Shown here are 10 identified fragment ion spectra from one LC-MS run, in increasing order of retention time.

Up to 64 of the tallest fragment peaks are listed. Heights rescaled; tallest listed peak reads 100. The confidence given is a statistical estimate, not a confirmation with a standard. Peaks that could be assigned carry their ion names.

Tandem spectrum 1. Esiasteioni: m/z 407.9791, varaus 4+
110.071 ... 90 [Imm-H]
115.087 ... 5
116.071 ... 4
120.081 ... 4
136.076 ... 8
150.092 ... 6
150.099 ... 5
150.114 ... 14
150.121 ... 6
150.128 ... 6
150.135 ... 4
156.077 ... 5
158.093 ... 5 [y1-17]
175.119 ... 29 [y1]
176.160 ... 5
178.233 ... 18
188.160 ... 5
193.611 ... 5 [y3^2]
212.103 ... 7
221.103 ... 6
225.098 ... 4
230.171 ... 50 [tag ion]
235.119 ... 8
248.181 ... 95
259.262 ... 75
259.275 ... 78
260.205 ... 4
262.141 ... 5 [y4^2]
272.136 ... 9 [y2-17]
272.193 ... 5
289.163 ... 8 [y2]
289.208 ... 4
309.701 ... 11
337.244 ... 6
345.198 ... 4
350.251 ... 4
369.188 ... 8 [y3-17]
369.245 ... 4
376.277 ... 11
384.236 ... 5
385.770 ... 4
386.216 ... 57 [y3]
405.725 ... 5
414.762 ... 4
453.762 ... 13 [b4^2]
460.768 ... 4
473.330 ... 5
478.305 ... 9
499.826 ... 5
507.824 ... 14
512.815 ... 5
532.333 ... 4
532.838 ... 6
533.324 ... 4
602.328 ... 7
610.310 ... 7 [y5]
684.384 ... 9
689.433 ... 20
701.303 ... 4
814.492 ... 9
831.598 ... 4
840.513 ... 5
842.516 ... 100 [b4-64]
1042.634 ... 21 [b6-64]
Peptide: [TMT6plex]-GM[Oxidation]K[TMT6plex]DISHPNR (0.99)
Modified residues: a TMT 6/10/11-plex tag on the N-terminus, oxidation on M2 and a TMT 6/10/11-plex tag on K3
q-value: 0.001

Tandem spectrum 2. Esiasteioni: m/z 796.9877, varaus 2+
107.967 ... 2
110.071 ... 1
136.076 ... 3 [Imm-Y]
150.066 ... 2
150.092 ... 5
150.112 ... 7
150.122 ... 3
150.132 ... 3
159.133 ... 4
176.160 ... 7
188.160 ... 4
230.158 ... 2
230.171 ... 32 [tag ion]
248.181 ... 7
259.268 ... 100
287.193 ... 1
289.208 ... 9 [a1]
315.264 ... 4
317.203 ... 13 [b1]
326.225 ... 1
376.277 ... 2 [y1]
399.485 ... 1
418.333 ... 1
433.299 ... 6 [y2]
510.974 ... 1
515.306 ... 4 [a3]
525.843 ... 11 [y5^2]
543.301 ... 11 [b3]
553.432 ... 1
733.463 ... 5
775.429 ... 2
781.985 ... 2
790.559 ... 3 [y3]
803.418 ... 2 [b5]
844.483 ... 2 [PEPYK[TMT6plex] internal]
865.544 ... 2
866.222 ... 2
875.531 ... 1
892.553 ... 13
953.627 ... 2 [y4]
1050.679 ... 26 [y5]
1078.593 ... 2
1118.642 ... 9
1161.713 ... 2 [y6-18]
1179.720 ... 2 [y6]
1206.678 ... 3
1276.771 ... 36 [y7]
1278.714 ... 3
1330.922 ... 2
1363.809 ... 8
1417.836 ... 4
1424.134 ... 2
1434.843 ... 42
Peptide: [TMT6plex]-SPEPYK[TMT6plex]GK[TMT6plex] (0.99)
Modified residues: a TMT 6/10/11-plex tag on the N-terminus, a TMT 6/10/11-plex tag on K6 and a TMT 6/10/11-plex tag on K8
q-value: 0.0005

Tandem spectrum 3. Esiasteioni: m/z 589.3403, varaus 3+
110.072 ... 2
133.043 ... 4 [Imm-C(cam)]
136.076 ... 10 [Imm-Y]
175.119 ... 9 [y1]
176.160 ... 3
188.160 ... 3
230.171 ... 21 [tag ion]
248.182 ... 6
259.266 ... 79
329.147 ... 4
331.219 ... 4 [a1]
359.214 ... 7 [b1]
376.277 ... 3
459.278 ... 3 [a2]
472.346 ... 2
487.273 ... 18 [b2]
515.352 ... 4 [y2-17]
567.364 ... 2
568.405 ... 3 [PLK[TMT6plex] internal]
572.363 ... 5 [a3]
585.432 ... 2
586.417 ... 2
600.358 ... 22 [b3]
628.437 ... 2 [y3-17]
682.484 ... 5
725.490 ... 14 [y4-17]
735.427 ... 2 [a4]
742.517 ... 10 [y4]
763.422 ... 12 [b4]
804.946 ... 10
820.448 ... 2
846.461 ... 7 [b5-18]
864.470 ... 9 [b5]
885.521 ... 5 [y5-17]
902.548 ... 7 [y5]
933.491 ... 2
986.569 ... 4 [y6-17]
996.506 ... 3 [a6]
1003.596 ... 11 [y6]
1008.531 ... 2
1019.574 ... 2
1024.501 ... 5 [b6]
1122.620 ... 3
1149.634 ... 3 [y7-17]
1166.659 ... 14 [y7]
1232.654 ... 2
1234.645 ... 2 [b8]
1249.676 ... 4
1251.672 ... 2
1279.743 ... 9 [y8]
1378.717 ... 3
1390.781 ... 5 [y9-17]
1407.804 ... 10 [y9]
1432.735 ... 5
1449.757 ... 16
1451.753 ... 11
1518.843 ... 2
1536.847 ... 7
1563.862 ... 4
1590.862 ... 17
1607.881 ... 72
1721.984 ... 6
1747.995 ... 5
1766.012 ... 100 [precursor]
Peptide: [TMT6plex]-EQLYTC[Carbamidomethyl]PLK[TMT6plex]R (0.99)
Modified residues: a TMT 6/10/11-plex tag on the N-terminus, carbamidomethylation on C6 and a TMT 6/10/11-plex tag on K9
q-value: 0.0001

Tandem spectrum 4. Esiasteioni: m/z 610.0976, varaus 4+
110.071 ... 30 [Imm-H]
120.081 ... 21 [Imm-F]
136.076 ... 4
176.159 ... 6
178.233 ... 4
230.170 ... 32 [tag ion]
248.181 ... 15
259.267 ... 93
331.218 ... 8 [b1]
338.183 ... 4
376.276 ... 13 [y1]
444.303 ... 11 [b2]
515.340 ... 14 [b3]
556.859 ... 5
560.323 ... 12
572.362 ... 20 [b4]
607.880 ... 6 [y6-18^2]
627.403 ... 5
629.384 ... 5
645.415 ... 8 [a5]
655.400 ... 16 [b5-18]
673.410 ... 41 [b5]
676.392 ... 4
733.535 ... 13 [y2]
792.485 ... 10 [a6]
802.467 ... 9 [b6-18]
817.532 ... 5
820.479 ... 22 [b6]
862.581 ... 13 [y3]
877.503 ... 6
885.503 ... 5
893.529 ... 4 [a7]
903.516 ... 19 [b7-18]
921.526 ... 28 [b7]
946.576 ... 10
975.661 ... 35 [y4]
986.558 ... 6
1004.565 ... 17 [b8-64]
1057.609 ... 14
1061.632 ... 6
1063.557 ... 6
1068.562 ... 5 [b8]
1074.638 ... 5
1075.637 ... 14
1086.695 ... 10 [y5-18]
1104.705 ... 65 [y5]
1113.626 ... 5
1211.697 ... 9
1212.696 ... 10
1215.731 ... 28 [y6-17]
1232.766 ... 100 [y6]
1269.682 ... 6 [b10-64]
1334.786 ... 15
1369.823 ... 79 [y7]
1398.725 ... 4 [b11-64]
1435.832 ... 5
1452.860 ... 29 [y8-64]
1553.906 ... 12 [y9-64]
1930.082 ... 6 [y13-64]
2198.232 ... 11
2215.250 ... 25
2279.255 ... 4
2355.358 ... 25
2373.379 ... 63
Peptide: [TMT6plex]-TIAGTFTM[Oxidation]HQELEK[TMT6plex]K[TMT6plex] (0.99)
Modified residues: a TMT 6/10/11-plex tag on the N-terminus, oxidation on M8, a TMT 6/10/11-plex tag on K14 and a TMT 6/10/11-plex tag on K15
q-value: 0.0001

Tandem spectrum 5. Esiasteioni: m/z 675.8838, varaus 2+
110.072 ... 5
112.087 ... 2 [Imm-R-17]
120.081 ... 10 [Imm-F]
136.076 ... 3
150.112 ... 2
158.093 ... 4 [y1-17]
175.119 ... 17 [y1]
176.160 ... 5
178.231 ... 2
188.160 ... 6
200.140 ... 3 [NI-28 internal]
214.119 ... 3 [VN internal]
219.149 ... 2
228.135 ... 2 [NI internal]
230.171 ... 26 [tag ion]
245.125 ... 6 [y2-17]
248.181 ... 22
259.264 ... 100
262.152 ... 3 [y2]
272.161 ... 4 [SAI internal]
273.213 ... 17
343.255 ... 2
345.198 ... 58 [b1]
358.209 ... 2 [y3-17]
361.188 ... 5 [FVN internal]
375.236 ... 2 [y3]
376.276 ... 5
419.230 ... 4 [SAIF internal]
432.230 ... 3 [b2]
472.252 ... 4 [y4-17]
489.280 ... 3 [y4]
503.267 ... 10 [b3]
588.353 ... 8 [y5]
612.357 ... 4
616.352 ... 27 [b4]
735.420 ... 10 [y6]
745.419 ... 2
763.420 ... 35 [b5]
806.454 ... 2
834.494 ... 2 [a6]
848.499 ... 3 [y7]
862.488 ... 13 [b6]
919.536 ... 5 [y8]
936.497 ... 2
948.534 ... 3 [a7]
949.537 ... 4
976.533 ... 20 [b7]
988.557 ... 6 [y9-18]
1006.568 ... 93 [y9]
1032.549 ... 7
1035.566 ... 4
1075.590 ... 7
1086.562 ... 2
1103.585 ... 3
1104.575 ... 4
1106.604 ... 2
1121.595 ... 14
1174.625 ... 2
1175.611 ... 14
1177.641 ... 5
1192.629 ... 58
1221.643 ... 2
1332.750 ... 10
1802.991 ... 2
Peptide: [TMT6plex]-DSAIFVNISR (0.99)
Modified residues: a TMT 6/10/11-plex tag on the N-terminus
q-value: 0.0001

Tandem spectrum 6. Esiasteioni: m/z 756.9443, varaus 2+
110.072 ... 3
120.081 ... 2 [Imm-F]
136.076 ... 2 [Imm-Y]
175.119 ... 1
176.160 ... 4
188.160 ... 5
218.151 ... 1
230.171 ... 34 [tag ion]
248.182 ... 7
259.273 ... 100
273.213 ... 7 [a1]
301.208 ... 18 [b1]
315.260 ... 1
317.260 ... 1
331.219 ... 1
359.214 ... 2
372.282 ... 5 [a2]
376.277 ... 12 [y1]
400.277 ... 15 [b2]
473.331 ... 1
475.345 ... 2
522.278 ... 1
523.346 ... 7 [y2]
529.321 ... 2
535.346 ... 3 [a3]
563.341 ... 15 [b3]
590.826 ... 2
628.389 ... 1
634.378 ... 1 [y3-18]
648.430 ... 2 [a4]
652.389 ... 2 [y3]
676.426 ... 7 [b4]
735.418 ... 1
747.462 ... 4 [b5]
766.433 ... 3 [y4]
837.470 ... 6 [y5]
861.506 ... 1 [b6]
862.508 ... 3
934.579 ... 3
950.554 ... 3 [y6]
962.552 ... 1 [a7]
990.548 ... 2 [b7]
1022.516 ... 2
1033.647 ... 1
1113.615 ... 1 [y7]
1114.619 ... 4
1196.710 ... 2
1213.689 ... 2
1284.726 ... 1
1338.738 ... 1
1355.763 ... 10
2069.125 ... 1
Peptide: [TMT6plex]-AVYLANEFK[TMT6plex] (0.99)
Modified residues: a TMT 6/10/11-plex tag on the N-terminus and a TMT 6/10/11-plex tag on K9
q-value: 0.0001

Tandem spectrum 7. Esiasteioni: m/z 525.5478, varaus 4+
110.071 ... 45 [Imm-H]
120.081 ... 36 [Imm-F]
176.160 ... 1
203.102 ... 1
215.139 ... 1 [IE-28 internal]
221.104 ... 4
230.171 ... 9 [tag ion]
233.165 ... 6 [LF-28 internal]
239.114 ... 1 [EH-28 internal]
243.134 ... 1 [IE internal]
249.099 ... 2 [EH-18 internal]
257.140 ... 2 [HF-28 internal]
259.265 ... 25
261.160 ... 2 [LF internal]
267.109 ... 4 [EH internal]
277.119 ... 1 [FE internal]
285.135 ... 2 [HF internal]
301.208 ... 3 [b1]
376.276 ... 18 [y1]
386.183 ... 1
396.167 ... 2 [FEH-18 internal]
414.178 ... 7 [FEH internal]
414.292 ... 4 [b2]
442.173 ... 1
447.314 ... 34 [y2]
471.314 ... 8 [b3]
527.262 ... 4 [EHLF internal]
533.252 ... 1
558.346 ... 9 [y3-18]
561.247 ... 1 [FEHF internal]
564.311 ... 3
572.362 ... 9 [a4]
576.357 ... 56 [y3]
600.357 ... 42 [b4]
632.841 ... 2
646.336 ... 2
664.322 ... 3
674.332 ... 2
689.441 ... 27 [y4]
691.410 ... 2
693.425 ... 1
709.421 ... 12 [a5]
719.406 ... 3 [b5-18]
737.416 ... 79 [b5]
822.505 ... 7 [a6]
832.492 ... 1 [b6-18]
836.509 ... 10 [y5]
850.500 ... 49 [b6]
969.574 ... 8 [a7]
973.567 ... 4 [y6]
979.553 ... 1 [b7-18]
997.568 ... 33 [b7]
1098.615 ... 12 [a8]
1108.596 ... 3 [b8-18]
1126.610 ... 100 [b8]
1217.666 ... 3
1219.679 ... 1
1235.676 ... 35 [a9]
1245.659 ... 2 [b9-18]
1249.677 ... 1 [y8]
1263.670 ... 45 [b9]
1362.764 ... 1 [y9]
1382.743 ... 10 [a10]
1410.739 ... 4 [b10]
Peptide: [TMT6plex]-ALGEHLFEHFIEAK[TMT6plex] (0.99)
Modified residues: a TMT 6/10/11-plex tag on the N-terminus and a TMT 6/10/11-plex tag on K14
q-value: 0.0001

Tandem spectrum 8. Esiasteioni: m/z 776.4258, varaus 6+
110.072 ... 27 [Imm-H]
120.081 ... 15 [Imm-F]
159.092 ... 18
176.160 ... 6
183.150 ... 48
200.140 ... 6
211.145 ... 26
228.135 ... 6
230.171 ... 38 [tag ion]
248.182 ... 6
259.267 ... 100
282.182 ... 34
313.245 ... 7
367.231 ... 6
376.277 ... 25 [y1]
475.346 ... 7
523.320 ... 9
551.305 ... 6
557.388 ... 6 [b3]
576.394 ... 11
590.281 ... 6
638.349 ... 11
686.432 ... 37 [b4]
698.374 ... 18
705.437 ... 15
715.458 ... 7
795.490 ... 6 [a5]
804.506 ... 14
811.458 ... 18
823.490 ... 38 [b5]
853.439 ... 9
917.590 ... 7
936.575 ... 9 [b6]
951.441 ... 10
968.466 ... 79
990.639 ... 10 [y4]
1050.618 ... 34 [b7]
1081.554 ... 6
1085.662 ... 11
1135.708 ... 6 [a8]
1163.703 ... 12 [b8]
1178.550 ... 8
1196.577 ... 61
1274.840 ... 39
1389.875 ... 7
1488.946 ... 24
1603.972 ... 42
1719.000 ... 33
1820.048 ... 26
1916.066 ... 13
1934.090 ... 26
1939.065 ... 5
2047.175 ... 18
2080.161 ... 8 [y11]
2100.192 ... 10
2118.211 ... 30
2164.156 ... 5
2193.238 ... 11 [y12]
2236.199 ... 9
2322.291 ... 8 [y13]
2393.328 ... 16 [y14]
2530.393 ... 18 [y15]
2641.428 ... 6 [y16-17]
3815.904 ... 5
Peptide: [TMT6plex]-ILTEHLNIFVGLTDEAQHAEIMVEK[TMT6plex]EEDQK[TMT6plex]EK[TMT6plex] (0.90)
Modified residues: a TMT 6/10/11-plex tag on the N-terminus, a TMT 6/10/11-plex tag on K25, a TMT 6/10/11-plex tag on K30 and a TMT 6/10/11-plex tag on K32
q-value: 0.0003

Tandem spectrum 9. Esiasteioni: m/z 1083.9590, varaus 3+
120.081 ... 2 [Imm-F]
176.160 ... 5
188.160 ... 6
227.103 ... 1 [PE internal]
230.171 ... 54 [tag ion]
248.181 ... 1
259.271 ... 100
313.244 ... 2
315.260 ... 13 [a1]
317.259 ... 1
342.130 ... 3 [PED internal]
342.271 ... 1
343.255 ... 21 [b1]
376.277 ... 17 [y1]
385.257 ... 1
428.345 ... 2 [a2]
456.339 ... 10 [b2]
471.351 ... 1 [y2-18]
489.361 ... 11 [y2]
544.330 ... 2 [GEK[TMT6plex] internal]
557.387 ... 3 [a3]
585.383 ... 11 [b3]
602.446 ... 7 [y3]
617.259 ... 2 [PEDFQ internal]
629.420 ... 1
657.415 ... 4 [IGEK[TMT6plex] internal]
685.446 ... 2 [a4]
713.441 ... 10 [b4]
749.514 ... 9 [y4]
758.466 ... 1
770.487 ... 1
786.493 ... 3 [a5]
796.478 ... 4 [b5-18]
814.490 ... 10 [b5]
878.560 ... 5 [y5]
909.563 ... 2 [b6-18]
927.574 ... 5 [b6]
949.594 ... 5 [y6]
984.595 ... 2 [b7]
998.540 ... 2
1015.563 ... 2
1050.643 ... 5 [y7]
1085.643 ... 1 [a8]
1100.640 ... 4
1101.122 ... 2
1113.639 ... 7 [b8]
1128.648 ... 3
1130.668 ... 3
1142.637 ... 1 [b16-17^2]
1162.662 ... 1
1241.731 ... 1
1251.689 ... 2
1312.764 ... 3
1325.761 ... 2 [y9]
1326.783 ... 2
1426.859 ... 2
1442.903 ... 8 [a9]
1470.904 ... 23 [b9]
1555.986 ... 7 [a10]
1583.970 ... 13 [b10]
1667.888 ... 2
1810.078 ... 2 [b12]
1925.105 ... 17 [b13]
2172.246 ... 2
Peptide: [TMT6plex]-IIEQTIGEK[TMT6plex]LPEDFQTAEFLLK[TMT6plex] (0.99)
Modified residues: a TMT 6/10/11-plex tag on the N-terminus, a TMT 6/10/11-plex tag on K9 and a TMT 6/10/11-plex tag on K22
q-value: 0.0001

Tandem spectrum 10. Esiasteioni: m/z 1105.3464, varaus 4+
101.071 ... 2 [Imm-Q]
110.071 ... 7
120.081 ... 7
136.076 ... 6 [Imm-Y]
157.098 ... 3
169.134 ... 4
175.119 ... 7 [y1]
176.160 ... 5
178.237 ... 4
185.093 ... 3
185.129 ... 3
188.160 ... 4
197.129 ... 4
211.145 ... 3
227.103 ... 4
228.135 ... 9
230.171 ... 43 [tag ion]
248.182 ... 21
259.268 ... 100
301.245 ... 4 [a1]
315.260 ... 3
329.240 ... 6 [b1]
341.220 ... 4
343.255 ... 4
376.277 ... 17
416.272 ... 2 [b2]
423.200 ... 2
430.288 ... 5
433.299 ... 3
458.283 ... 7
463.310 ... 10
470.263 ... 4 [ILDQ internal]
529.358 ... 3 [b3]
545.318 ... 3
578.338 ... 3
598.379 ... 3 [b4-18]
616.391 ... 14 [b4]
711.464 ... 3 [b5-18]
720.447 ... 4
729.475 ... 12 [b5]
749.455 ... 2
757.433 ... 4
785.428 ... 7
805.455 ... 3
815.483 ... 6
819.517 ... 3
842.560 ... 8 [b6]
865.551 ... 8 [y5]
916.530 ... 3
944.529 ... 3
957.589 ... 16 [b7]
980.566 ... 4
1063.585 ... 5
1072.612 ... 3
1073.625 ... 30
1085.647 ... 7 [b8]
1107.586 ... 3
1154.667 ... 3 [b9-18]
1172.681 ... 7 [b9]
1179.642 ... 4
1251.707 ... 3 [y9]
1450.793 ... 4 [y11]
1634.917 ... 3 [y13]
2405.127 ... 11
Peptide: [TMT6plex]-VSLSILDQSPVSEGSNAETALQQTVALAQAAEDLGYK[TMT6plex]R (0.90)
Modified residues: a TMT 6/10/11-plex tag on the N-terminus and a TMT 6/10/11-plex tag on K37
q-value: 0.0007

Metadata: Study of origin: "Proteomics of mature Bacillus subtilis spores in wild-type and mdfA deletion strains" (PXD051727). Biological source: Bacillus subtilis PY79. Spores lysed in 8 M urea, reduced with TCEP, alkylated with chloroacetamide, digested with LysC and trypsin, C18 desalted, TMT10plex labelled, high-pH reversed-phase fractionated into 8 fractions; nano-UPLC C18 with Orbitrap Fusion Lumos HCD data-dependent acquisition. Sample conditions: strain: PY79; material: mature spores; extract: high pH reversed-phase peptide fraction; fraction: 5. The peptides result from digestion with trypsin.